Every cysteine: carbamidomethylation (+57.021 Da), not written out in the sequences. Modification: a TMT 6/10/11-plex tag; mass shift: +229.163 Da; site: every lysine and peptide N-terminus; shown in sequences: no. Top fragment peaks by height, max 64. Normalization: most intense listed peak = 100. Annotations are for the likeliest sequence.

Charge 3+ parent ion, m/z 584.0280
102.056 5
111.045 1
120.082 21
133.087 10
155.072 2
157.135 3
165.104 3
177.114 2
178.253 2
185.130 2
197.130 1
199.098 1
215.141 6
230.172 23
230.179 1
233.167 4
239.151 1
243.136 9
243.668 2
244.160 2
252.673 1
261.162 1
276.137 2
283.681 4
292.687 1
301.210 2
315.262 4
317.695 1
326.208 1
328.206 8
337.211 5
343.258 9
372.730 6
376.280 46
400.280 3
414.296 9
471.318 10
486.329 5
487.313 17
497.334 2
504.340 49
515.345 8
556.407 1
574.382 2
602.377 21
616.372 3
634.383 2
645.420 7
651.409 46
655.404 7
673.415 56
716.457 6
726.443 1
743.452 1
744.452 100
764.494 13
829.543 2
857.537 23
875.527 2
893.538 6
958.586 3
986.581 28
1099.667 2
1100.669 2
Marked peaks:
102.056 Imm-E
120.082 Imm-F
157.135 int. AL-CO
185.130 int. AL
215.141 int. LE-CO
230.172 whole tag
233.167 int. LF-CO
243.136 int. LE
244.160 y2-NH3++
252.673 y2++
261.162 int. LF
276.137 int. FQ
315.262 a1
317.695 y3-NH3++
326.208 y3++
343.258 b1
376.280 y1
414.296 b2
486.329 y2-H2O
487.313 y2-NH3
497.334 b3-H2O
504.340 y2
515.345 b3
574.382 a4
602.377 b4
634.383 y3-NH3
645.420 a5
651.409 y3
655.404 b5-H2O
673.415 b5
716.457 a6
726.443 b6-H2O
744.452 b6
764.494 y4
829.543 a7
857.537 b7
875.527 y5-H2O
893.538 y5
958.586 a8
986.581 b8
1099.667 b9
1100.669 b9 isotope
Likeliest peptide: IATSAALELFQK
Certainty: firm, 99%
PTMs: only the fixed ones | Elemental formula: C75[13C]8H138N16[15N]2O22 | Theoretical neutral mass: 1749.0442 Da | Matched intensity: 89% | Protein: Pyruvate kinase (Dhaf_2755, B8FWG8) | Position in protein: 487-498 | Taxon: Desulfitobacterium hafniense

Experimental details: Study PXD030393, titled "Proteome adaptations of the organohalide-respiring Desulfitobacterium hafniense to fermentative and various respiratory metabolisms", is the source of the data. The sample comes from Desulfitobacterium hafniense DCB-2. Desulfitobacterium hafniense strain DCB-2 was grown in six conditions (pyruvate fermentation and five respiratory combinations of electron donors: pyruvate, lactate, H2; and acceptors: fumarate, the organohalide 3-chloro-4-hydroxyphenylacetate) to identify proteins linked to each energy metabolism. Triplicate cultures (18 samples) were split over two TMT10plex sets with a pooled bridge channel, each set fractionated into 12 OFF-Gel fractions. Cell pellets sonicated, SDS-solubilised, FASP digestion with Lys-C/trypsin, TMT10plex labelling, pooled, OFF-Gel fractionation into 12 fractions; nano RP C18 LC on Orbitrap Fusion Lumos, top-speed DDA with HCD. The sample: strain: DCB-2; material: cells; extract: OFF-Gel peptide fraction; fraction: 07. The proteins were cleaved with trypsin. The peptide ions were fragmented by HCD; the mass spectrometer was Orbitrap Fusion Lumos.